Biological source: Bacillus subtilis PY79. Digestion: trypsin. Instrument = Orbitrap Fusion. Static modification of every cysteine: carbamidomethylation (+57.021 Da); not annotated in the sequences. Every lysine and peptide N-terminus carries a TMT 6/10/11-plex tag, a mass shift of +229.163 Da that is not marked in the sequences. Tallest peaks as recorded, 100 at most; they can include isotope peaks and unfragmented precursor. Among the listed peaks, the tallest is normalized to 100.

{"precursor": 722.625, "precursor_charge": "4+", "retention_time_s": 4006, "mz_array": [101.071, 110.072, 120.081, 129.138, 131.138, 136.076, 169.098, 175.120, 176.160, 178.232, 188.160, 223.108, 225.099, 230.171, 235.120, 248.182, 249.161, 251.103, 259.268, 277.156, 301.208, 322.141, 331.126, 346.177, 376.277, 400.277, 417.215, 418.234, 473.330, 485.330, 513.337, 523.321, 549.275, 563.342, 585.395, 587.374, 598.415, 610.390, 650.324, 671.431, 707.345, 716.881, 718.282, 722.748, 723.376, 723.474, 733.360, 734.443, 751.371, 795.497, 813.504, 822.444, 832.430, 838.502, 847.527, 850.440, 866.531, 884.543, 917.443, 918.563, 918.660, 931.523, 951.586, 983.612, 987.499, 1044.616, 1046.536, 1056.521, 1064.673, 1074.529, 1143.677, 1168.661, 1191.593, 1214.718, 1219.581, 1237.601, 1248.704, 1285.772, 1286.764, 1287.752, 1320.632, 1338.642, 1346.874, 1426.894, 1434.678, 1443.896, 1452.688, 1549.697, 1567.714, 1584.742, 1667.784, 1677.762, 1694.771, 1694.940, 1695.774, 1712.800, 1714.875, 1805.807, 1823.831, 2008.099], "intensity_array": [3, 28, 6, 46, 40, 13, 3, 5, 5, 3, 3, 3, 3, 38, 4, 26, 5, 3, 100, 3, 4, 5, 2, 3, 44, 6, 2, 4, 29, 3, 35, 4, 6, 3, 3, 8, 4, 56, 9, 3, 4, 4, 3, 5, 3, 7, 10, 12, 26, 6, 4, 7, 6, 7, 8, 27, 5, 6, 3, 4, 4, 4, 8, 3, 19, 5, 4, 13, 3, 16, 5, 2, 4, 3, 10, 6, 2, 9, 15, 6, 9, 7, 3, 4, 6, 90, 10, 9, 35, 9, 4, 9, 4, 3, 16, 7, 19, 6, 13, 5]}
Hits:
1. GMMTTVHSYTNDQQILDLPHK (0.99)
PTMs: only the fixed ones
Molecular formula: C120[13C]8H205N31[15N]2O38S2
Theoretical neutral mass: 2886.4774 Da
Source protein: Glyceraldehyde-3-phosphate dehydrogenase 1 (gapA, P09124)
Protein's organism: Bacillus subtilis
Order not fixed by the main ion series: G1-M2, D17-L18
Fragment annotation:
101.071  imm(Q)
110.072  imm(H)
129.138  reporter ion
131.138  reporter ion
136.076  imm(Y)
223.108  int(SY-CO)
225.099  int(HS)
230.171  whole tag
235.120  int(PH)
251.103  int(SY)
331.126  int(TND)
376.277  y1
418.234  b2
513.337  y2
549.275  b3
610.390  y3
650.324  b4
723.376  a5
733.360  b5-H2O
751.371  b5
822.444  a6
832.430  b6-H2O
838.502  y5
850.440  b6
951.586  y6
987.499  b7
1046.536  a8
1056.521  b8-H2O
1064.673  y7
1074.529  b8
1219.581  b9-H2O
1237.601  b9
1320.632  b10-H2O
1338.642  b10
1434.678  b11-H2O
1452.688  b11
1549.697  b12-H2O
1567.714  b12
1667.784  a13
1677.762  b13-H2O
1695.774  b13
1805.807  b14-H2O
1823.831  b14